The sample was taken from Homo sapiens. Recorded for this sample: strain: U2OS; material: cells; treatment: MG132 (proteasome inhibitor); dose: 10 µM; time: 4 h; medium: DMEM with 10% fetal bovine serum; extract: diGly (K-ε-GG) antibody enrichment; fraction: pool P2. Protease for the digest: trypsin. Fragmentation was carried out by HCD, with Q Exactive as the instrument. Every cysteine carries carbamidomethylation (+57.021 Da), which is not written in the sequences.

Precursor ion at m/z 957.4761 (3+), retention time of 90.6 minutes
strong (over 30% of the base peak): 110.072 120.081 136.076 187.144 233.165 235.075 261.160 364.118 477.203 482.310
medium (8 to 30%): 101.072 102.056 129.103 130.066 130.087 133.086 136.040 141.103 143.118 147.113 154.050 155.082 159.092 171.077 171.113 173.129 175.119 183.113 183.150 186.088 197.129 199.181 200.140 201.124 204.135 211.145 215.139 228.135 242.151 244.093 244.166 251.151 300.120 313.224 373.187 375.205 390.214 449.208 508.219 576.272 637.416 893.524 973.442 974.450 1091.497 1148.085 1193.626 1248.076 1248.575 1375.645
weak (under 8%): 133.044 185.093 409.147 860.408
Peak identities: 120.081 imm(F), 364.118 b3, 235.075 b2, 110.072 imm(H), 477.203 b4, 159.092 imm(W), 129.103 y1-H2O, 1148.085 b21++, 1375.645 y11, 147.113 y1, 449.208 a4, 130.087 y1-NH3, 508.219 y8-NH3++, 171.077 b2-CH4SO, 300.120 b3-CH4SO, 576.272 b5, 102.056 imm(E), 860.408 y6
Suggested sequence: SM[Oxidation]EIVPIGTTHVTLPVFGDHFEWNK
Estimated confidence: 0.90
Close rivals: nothing close
Chemical formula: C132H196N32O38S
Monoisotopic mass: 2869.4109 Da
Error: -1.5 ppm
Matched intensity: 35%
Cleavages seen: 8 of 24
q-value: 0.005
Precursor neutral mass: 2869.406 Da
Stretches of unproven order: S1-M2, P6-L14, P15-D19, H20-F21, E22-N24